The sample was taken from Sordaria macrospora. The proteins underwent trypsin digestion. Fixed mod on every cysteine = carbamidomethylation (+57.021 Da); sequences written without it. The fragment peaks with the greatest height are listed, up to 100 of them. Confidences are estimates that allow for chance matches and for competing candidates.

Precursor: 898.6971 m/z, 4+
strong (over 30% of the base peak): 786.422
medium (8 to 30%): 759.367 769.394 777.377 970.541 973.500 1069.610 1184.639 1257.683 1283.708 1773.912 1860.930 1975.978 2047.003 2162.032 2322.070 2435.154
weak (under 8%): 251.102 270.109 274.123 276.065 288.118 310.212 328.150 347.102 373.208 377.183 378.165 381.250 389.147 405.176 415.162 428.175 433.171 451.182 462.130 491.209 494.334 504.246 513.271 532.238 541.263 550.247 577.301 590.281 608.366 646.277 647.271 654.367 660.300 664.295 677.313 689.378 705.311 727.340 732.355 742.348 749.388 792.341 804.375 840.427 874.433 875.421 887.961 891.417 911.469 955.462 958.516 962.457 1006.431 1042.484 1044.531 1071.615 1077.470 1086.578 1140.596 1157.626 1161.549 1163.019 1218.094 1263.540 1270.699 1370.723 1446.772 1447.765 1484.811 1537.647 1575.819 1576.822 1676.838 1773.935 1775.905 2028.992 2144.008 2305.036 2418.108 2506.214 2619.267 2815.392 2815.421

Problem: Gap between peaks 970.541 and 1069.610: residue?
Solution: Gap 99.069: valine (V), residue mass 99.068.

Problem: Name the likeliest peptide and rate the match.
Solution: EASYVNIPVIALCDADSPTEYVDVAIPTNNKGR
Confidence: almost certain

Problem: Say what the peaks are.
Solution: {"251.102": "internal SY", "270.109": "b3-H2O", "274.123": "internal LC", "276.065": "internal CD", "288.118": "b3", "310.212": "internal IPV", "328.150": "internal PTE", "347.102": "internal CDA", "377.183": "internal YVN", "378.165": "internal YVD", "381.250": "internal PVIA", "389.147": "internal LCD", "433.171": "b4-H2O", "451.182": "b4", "462.130": "internal CDAD", "494.334": "internal PVIAL", "532.238": "b5-H2O", "550.247": "b5", "590.281": "internal PTEYV", "646.277": "b6-H2O", "647.271": "b6-NH3", "654.367": "internal PVIALC", "664.295": "b6", "689.378": "y6", "705.311": "internal PTEYVD", "749.388": "a7", "759.367": "b7-H2O", "769.394": "y7-NH3", "777.377": "b7", "786.422": "y7", "874.433": "b8", "970.541": "y9", "973.500": "b9", "1069.610": "y10", "1086.578": "b10", "1140.596": "b11-NH3", "1157.626": "b11", "1161.549": "y21(2+)", "1184.639": "y11", "1218.094": "y22(2+)", "1270.699": "b12", "1283.708": "y12", "1446.772": "y13", "1447.765": "y13 isotope", "1575.819": "y14", "1576.822": "y14 isotope", "1676.838": "y15", "1773.912": "y16", "1860.930": "y17", "1975.978": "y18", "2028.992": "y19-H2O", "2047.003": "y19", "2144.008": "y20-H2O", "2162.032": "y20", "2305.036": "y21-NH3", "2322.070": "y21", "2418.108": "y22-NH3", "2435.154": "y22", "2506.214": "y23", "2619.267": "y24", "2815.392": "y26"}

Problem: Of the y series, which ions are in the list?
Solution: y6, y7, y9, y10, y11, y12, y13, y14, y15, y16, y17, y18, y19, y20, y21, y22, y23, y24 and y26.

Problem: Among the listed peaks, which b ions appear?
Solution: b3, b4, b5, b6, b7, b8, b9, b10, b11 and b12.